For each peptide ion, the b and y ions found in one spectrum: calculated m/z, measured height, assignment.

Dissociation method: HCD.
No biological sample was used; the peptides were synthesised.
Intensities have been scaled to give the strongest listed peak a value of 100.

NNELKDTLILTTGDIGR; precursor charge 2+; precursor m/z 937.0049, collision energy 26
175.119 (7.0) "y1"
232.140 (11.0) "y2"
345.224 (17.0) "y3"
517.273 (18.0) "y5"
599.315 (27.0) "b5"
618.321 (30.0) "y6"
714.342 (17.0) "b6"
719.368 (69.0) "y7"
832.452 (100.0) "y8"
879.983 (29.0) "y16^2"
928.473 (69.0) "b8"
945.536 (70.0) "y9"
1041.557 (36.0) "b9"
1058.620 (38.0) "y10"
1154.642 (19.0) "b10"
1159.668 (32.0) "y11"
1255.689 (9.0) "b11"
1274.695 (82.0) "y12"
1528.785 (5.0) "b14"

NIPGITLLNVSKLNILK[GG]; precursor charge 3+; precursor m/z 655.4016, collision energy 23
228.134 (14.0) "b2"
735.456 (1.0) "y12^2"
820.509 (2.0) "y14^2"
869.035 (100.0) "y15^2"
929.578 (1.0) "y7"

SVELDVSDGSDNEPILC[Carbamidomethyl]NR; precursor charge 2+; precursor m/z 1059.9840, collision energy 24
175.119 (8.0) "y1"
187.108 (15.0) "b2"
289.162 (24.0) "y2"
316.150 (33.0) "b3"
429.234 (14.0) "b4"
449.193 (60.0) "y3"
544.261 (38.0) "b5"
562.277 (56.0) "y4"
643.330 (27.0) "b6"
675.361 (4.0) "y5"
730.362 (8.0) "b7"
738.823 (2.0) "y13^2"
772.413 (100.0) "y6"
788.357 (3.0) "y14^2"
845.389 (7.0) "b8"
901.456 (13.0) "y7"
902.410 (8.0) "b9"
966.934 (5.0) "y17^2"
989.442 (4.0) "b10"
1015.499 (13.0) "y8"
1104.469 (2.0) "b11"
1130.526 (15.0) "y9"
1217.558 (11.0) "y10"
1274.579 (28.0) "y11"
1347.555 (23.0) "b13"
1389.606 (22.0) "y12"
1444.607 (1.0) "b14"
1476.638 (65.0) "y13"
1557.692 (6.0) "b15"
1575.707 (13.0) "y14"
1670.776 (4.0) "b16"
1690.734 (11.0) "y15"
1803.818 (2.0) "y16"
1830.806 (1.0) "b17"

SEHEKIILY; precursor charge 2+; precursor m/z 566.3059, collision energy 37
182.081 (73.0) "y1"
217.082 (25.0) "b2"
295.165 (44.0) "y2"
354.141 (50.0) "b3"
362.685 (15.0) "b6^2"
419.227 (10.0) "b7^2"
458.269 (6.0) "y7^2"
483.183 (75.0) "b4"
611.278 (64.0) "b5"
724.362 (100.0) "b6"
837.446 (50.0) "b7"

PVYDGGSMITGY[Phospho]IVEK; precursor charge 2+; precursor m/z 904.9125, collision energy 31
147.113 (37.0) "y1"
197.128 (100.0) "b2"
276.155 (10.0) "y2"
360.192 (21.0) "b3"
375.224 (24.0) "y3"
475.219 (32.0) "b4"
488.308 (10.0) "y4"
676.294 (9.0) "b7"
731.338 (23.0) "y5"
788.359 (47.0) "y6"
806.852 (8.0) "y14^2"
807.334 (10.0) "b8"
889.407 (84.0) "y7"
920.418 (22.0) "b9"
1002.491 (38.0) "y8"
1078.487 (8.0) "b11"
1133.531 (23.0) "y9"
1220.563 (20.0) "y10"
1277.585 (11.0) "y11"
1334.606 (42.0) "y12"
1449.633 (38.0) "y13"
1612.696 (29.0) "y14"

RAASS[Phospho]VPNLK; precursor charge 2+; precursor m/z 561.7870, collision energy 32
147.113 (66.0) "y1"
228.146 (3.0) "b2"
260.197 (53.0) "y2"
299.183 (6.0) "b3"
374.240 (14.0) "y3"
386.215 (8.0) "b4"
471.293 (100.0) "y4"
570.361 (20.0) "y5"
652.281 (10.0) "b6"
863.377 (42.0) "b8"
976.461 (7.0) "b9"